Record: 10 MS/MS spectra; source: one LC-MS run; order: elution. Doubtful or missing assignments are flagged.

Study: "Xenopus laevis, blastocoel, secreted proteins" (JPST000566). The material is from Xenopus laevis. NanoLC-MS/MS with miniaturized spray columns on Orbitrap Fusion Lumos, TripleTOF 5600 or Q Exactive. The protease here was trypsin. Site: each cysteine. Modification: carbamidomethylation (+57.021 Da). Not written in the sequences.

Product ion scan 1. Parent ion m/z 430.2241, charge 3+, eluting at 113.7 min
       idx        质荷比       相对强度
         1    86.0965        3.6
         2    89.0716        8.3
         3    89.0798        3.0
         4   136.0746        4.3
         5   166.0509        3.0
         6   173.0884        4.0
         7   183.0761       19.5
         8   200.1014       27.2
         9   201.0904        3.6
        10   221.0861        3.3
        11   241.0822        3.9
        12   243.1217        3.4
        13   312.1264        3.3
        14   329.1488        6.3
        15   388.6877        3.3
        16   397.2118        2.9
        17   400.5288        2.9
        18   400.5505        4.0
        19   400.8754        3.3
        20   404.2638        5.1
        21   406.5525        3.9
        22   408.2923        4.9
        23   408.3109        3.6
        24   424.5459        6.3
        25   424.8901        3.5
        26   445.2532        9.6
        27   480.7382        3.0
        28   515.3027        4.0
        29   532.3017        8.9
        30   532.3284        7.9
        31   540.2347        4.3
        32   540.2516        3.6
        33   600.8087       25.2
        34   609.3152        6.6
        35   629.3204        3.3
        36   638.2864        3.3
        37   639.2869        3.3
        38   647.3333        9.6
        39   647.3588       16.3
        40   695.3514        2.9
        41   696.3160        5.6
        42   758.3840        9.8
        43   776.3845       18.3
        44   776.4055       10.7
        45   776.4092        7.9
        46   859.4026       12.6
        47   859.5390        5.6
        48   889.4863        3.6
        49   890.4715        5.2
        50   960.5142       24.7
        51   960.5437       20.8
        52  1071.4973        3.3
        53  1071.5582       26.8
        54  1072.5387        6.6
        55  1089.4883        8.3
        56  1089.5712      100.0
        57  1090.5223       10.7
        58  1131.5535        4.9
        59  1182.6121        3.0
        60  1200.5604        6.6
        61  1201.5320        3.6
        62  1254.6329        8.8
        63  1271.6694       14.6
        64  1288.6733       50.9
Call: AQEALEDQTRK, 99%
Assignments: [(404.2638, "y3"), (532.3284, "y4"), (647.3588, "y5"), (776.3845, "y6"), (388.6877, "y6^2"), (889.4863, "y7"), (445.2532, "y7^2"), (960.5142, "y8"), (1089.5712, "y9"), (609.3152, "y10^2"), (406.5525, "y10^3"), (200.1014, "b2"), (329.1488, "b3"), (515.3027, "y4-NH3"), (629.3204, "y5-H2O"), (758.3840, "y6-H2O"), (1071.5582, "y9-H2O"), (1072.5387, "y9-NH3"), (1200.5604, "y10-NH3"), (600.8087, "y10-NH3^2"), (183.0761, "b2-NH3"), (312.1264, "b3-NH3"), (424.5459, "precursor-NH3^3"), (1288.6733, "precursor"), (201.0904, "int. EA"), (86.0965, "imm L/I")]

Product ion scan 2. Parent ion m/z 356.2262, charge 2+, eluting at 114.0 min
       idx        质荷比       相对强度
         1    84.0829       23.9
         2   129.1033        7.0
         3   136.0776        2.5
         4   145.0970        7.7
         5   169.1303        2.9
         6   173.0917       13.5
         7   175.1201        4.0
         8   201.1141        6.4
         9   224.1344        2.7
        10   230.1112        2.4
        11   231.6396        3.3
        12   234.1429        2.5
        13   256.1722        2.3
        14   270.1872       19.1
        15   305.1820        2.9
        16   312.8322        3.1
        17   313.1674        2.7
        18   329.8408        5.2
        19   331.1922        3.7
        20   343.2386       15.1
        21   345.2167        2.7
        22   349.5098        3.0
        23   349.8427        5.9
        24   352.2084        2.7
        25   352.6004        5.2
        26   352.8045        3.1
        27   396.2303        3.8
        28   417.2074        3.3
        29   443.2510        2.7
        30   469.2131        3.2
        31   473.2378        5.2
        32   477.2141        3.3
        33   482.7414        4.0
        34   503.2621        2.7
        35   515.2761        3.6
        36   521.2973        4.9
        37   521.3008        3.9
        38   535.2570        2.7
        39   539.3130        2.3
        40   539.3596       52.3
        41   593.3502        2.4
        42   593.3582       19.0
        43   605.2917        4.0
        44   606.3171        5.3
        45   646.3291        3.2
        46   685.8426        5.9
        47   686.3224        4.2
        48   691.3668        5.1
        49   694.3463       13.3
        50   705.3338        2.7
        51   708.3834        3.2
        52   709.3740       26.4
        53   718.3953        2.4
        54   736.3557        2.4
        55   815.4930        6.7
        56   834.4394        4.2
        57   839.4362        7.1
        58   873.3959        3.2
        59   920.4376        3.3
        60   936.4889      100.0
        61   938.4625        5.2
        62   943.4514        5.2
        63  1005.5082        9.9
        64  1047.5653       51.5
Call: TAPVPVK, 80%; or other, 20%
Assignments: [(343.2386, "y3"), (539.3596, "y5"), (270.1872, "y5^2"), (173.0917, "b2"), (129.1033, "y1-H2O"), (593.3582, "y6-NH3"), (145.0970, "a2"), (84.0829, "imm K-NH3")]

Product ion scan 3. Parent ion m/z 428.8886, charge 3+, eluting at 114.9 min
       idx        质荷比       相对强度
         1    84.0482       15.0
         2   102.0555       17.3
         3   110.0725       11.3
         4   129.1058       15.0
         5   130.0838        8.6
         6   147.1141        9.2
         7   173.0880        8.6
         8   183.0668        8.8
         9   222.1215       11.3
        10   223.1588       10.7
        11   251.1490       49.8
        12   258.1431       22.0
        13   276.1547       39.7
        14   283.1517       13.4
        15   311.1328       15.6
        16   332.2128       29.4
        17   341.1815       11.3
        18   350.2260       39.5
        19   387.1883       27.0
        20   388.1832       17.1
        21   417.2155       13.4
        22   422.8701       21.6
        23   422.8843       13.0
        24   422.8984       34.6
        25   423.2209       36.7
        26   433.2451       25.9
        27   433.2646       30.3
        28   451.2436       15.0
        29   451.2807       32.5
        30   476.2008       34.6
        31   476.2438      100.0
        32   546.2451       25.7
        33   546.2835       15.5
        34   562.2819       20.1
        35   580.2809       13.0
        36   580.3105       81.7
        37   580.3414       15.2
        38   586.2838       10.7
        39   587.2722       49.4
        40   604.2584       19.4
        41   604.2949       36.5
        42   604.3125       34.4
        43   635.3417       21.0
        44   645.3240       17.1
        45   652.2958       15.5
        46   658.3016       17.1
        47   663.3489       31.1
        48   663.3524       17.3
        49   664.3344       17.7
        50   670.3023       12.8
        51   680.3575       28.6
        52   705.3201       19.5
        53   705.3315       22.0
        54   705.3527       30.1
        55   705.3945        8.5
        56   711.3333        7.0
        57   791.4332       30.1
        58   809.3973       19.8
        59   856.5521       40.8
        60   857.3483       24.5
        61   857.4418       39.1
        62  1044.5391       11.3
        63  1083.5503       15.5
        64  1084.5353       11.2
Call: HLVTETQAEEK, 99%
Assignments: [(147.1141, "y1"), (276.1547, "y2"), (476.2438, "y4"), (604.2949, "y5"), (705.3315, "y6"), (251.1490, "b2"), (350.2260, "b3"), (451.2807, "b4"), (580.3105, "b5"), (341.1815, "b6^2"), (809.3973, "b7"), (129.1058, "y1-H2O"), (130.0838, "y1-NH3"), (258.1431, "y2-H2O"), (387.1883, "y3-H2O"), (388.1832, "y3-NH3"), (586.2838, "y5-H2O"), (587.2722, "y5-NH3"), (332.2128, "b3-H2O"), (433.2646, "b4-H2O"), (562.2819, "b5-H2O"), (663.3489, "b6-H2O"), (791.4332, "b7-H2O"), (223.1588, "a2"), (422.8843, "precursor-H2O^3"), (423.2209, "precursor-NH3^3"), (102.0555, "imm E"), (110.0725, "imm H")]

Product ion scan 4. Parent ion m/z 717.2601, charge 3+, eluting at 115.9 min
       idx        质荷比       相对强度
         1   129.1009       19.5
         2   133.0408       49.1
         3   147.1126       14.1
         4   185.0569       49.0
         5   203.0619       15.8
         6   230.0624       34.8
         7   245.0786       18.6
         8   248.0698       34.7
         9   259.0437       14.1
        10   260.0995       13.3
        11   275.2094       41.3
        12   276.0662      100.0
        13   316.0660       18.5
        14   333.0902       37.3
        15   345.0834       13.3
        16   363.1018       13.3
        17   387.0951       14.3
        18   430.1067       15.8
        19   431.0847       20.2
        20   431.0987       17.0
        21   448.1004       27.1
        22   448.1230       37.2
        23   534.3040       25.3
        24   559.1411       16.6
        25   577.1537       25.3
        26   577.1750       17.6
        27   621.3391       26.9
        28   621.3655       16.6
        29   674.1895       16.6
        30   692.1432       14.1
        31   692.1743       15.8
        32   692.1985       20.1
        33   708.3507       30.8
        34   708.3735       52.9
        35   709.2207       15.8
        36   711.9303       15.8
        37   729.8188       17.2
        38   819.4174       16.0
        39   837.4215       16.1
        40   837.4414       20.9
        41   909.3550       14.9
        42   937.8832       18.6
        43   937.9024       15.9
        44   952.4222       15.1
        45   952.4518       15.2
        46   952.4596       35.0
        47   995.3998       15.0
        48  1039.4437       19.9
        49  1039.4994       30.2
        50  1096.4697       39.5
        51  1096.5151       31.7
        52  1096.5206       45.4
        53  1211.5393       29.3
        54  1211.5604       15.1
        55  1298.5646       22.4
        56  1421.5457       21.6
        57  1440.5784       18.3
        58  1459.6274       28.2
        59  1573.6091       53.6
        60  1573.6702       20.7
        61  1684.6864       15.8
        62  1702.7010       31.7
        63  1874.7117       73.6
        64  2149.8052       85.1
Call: CDGDEDCSDGSDESSCVKK, 99%
Assignments: [(147.1126, "y1"), (275.2094, "y2"), (534.3040, "y4"), (621.3391, "y5"), (708.3735, "y6"), (837.4215, "y7"), (952.4518, "y8"), (1039.4994, "y9"), (1096.5151, "y10"), (1211.5393, "y11"), (1298.5646, "y12"), (729.8188, "y13^2"), (1573.6091, "y14"), (1702.7010, "y15"), (909.3550, "y16^2"), (1874.7117, "y17"), (937.8832, "y17^2"), (995.3998, "y18^2"), (276.0662, "b2"), (333.0902, "b3"), (448.1230, "b4"), (577.1537, "b5"), (692.1743, "b6"), (129.1009, "y1-H2O"), (819.4174, "y7-H2O"), (1440.5784, "y13-H2O"), (1684.6864, "y15-H2O"), (430.1067, "b4-H2O"), (559.1411, "b5-H2O"), (674.1895, "b6-H2O"), (133.0408, "a1"), (248.0698, "a2"), (2149.8052, "precursor"), (245.0786, "int. DE"), (363.1018, "int. DCS")]

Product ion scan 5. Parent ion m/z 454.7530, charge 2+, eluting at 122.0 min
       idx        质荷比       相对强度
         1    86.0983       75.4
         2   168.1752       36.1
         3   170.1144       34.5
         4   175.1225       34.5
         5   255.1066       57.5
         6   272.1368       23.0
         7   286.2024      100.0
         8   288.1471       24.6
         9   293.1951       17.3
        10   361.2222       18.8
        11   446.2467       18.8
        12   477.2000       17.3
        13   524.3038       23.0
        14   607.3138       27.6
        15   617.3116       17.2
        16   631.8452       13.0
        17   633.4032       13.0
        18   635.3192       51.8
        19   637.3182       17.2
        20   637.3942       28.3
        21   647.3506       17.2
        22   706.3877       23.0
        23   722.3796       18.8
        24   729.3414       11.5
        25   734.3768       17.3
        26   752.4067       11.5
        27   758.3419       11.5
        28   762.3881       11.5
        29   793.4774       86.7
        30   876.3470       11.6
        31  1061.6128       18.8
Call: DRLYSVR, 99%
Assignments: [(175.1225, "y1"), (361.2222, "y3"), (793.4774, "y6"), (272.1368, "b2"), (635.3192, "b5"), (734.3768, "b6"), (255.1066, "b2-NH3"), (617.3116, "b5-H2O"), (706.3877, "a6"), (446.2467, "precursor-NH3^2"), (86.0983, "imm L/I")]

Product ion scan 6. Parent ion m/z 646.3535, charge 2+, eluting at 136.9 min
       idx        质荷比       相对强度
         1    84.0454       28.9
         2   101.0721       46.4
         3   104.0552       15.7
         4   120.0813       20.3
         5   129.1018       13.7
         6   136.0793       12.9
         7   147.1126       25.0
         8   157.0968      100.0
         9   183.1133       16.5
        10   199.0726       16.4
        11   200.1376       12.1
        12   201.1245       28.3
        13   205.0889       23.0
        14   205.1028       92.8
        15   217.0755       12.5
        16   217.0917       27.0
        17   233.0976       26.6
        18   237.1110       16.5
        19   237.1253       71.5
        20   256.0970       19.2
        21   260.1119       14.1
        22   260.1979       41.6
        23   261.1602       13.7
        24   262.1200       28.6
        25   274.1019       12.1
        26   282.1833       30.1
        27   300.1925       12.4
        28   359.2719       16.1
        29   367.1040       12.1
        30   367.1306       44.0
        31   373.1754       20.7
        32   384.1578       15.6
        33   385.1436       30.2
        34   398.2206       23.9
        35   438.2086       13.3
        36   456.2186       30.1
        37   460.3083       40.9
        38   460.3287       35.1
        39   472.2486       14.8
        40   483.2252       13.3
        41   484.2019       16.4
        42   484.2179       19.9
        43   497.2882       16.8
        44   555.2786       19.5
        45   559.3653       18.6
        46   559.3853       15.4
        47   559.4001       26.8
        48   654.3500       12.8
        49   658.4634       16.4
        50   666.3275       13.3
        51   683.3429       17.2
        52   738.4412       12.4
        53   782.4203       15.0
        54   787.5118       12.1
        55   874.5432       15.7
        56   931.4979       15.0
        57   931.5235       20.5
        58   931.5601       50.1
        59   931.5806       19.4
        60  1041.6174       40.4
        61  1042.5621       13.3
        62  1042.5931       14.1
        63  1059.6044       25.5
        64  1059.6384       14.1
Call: TMQGSEVVTVLK, 99%
Assignments: [(147.1126, "y1"), (260.1979, "y2"), (359.2719, "y3"), (460.3083, "y4"), (559.3853, "y5"), (658.4634, "y6"), (787.5118, "y7"), (874.5432, "y8"), (931.5601, "y9"), (1059.6044, "y10"), (233.0976, "b2"), (129.1018, "y1-H2O"), (1041.6174, "y10-H2O"), (1042.5931, "y10-NH3"), (205.1028, "a2"), (256.0970, "int. GSE-H2O"), (274.1019, "int. GSE"), (282.1833, "int. VVT-H2O"), (300.1925, "int. VVT"), (373.1754, "int. GSEV"), (84.0454, "imm E-H2O"), (101.0721, "imm Q"), (104.0552, "imm M")]

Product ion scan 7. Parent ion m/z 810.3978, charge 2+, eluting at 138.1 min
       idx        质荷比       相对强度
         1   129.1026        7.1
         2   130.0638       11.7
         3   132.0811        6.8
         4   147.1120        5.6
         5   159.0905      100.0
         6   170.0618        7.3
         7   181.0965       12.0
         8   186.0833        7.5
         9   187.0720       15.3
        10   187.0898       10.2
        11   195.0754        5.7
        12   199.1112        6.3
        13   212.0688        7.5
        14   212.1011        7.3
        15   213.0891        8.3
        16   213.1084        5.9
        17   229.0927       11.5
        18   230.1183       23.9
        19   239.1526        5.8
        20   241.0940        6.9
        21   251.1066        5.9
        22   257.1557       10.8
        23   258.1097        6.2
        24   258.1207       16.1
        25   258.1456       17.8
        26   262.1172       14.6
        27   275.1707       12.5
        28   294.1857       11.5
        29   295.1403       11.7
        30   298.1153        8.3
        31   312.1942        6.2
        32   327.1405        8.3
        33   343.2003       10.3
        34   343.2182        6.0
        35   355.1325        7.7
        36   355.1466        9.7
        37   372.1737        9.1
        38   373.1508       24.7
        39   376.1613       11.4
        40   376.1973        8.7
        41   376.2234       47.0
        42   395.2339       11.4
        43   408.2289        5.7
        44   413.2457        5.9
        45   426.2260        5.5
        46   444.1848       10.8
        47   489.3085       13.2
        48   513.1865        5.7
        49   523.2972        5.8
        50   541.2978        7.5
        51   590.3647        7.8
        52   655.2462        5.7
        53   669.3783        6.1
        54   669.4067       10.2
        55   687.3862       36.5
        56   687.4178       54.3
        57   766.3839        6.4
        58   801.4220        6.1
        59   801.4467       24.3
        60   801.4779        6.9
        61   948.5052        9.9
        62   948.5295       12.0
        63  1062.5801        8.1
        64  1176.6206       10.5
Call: GEWANNFNPTLTQK, 99%
Assignments: [(147.1120, "y1"), (275.1707, "y2"), (376.2234, "y3"), (489.3085, "y4"), (590.3647, "y5"), (687.4178, "y6"), (801.4467, "y7"), (948.5052, "y8"), (1062.5801, "y9"), (1176.6206, "y10"), (187.0720, "b2"), (373.1508, "b3"), (444.1848, "b4"), (129.1026, "y1-H2O"), (258.1456, "y2-NH3"), (669.4067, "y6-H2O"), (355.1466, "b3-H2O"), (655.2462, "b6-NH3"), (181.0965, "int. PT-H2O"), (199.1112, "int. PT"), (212.1011, "int. NP"), (229.0927, "int. NN"), (230.1183, "int. TQ"), (258.1207, "int. WA"), (262.1172, "int. NF"), (294.1857, "int. PTL-H2O"), (312.1942, "int. PTL"), (343.2003, "int. LTQ"), (372.1737, "int. WAN"), (376.1613, "int. NNF"), (413.2457, "int. PTLT"), (541.2978, "int. PTLTQ"), (159.0905, "imm W")]

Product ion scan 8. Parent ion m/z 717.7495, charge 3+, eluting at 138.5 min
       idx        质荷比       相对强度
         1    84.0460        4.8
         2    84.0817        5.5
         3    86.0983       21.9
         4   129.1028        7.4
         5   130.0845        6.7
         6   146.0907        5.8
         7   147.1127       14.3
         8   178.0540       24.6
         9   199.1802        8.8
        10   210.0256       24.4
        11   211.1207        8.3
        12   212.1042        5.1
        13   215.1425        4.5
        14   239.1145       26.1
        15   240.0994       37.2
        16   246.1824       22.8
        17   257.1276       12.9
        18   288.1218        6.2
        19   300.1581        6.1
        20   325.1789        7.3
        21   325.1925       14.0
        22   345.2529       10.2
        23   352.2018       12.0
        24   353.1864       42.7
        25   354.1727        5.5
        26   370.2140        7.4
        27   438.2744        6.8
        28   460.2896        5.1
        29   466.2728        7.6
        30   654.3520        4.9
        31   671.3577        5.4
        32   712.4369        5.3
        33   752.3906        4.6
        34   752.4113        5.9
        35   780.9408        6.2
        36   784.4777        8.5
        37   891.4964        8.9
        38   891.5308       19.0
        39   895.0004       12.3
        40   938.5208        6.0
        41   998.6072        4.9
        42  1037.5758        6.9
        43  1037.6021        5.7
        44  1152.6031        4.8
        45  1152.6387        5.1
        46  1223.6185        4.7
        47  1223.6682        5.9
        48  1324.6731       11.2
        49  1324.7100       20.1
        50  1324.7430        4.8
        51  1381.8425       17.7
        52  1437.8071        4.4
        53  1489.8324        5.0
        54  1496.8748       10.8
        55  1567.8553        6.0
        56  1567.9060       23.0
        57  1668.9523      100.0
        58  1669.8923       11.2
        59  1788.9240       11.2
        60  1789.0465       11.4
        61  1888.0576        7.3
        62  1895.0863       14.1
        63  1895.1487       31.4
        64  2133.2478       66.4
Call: QQLITADVQRPSGIAIDVVK, 99%
Assignments: [(147.1127, "y1"), (246.1824, "y2"), (345.2529, "y3"), (460.2896, "y4"), (998.6072, "y10"), (1381.8425, "y13"), (1496.8748, "y14"), (1567.8553, "y15"), (784.4777, "y15^2"), (1668.9523, "y16"), (891.4964, "y17^2"), (1895.0863, "y18"), (257.1276, "b2"), (370.2140, "b3"), (129.1028, "y1-H2O"), (130.0845, "y1-NH3"), (239.1145, "b2-H2O"), (240.0994, "b2-NH3"), (352.2018, "b3-H2O"), (353.1864, "b3-NH3"), (466.2728, "b4-NH3"), (752.3906, "b7-H2O"), (1489.8324, "b14-H2O"), (780.9408, "b15-H2O^2"), (1788.9240, "b17-H2O"), (895.0004, "b17-H2O^2"), (1888.0576, "b18-H2O"), (215.1425, "int. IT"), (288.1218, "int. TAD"), (300.1581, "int. AID"), (84.0460, "imm Q-NH3"), (84.0817, "imm K-NH3"), (86.0983, "imm L/I")]

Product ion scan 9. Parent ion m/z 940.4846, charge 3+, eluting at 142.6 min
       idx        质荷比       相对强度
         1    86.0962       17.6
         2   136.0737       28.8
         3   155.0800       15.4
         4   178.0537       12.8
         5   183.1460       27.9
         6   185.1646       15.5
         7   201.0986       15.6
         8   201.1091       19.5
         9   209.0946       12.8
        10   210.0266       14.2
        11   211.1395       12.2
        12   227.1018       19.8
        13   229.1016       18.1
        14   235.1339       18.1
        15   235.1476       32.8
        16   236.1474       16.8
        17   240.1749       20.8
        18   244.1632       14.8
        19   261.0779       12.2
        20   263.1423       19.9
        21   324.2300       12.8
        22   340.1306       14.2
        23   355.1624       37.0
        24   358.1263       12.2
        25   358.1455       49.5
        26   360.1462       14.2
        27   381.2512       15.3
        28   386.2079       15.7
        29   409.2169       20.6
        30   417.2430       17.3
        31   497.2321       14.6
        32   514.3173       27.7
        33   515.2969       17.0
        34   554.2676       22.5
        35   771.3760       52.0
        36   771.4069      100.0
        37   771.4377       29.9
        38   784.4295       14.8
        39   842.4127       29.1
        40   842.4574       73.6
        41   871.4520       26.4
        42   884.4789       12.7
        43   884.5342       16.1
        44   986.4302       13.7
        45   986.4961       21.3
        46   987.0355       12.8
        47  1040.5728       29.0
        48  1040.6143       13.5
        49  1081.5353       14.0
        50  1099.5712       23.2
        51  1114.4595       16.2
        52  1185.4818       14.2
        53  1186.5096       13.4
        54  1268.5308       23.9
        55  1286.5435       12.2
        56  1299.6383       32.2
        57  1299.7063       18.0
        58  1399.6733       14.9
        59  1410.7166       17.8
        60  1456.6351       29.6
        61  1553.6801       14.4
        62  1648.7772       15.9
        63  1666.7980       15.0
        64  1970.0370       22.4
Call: MEEEEEHSLATLGPILVVAPEQAQAK, 90%
Assignments: [(417.2430, "y4"), (771.4069, "y7"), (386.2079, "y7^2"), (842.4574, "y8"), (1040.5728, "y10"), (1114.4595, "b9"), (1185.4818, "b10"), (1286.5435, "b11"), (1399.6733, "b12"), (1456.6351, "b13"), (1553.6801, "b14"), (1666.7980, "b15"), (1268.5308, "b11-H2O"), (1648.7772, "b15-H2O"), (324.2300, "int. PIL"), (355.1624, "int. PEQ"), (381.2512, "int. LGPI"), (409.2169, "int. HSLA"), (554.2676, "int. PEQAQ"), (86.0962, "imm L/I")]

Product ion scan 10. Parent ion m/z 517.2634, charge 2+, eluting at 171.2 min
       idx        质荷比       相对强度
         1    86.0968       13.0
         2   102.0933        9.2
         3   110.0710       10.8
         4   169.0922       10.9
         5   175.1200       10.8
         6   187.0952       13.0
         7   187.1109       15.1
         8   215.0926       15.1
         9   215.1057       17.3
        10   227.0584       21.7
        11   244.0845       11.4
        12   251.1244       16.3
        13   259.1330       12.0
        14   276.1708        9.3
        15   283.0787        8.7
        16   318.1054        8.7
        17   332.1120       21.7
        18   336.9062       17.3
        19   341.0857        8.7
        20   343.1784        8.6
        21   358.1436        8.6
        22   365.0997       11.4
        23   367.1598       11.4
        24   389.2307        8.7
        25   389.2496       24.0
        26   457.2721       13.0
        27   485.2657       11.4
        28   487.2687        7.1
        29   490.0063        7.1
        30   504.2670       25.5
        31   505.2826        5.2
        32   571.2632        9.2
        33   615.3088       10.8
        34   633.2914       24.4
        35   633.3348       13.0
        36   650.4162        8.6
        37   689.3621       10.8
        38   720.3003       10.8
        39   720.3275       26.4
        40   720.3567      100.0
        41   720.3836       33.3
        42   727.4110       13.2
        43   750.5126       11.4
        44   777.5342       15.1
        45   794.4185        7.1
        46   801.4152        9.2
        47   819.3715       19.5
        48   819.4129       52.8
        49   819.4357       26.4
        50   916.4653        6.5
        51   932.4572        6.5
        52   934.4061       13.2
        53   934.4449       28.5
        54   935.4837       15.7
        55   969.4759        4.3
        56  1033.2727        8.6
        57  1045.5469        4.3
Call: VDVSEDLTR, 99%
Assignments: [(175.1200, "y1"), (276.1708, "y2"), (389.2496, "y3"), (504.2670, "y4"), (633.3348, "y5"), (720.3567, "y6"), (819.4129, "y7"), (934.4449, "y8"), (215.1057, "b2"), (259.1330, "y2-NH3"), (487.2687, "y4-NH3"), (615.3088, "y5-H2O"), (801.4152, "y7-H2O"), (916.4653, "y8-H2O"), (187.1109, "a2"), (332.1120, "int. SED"), (86.0968, "imm L/I")]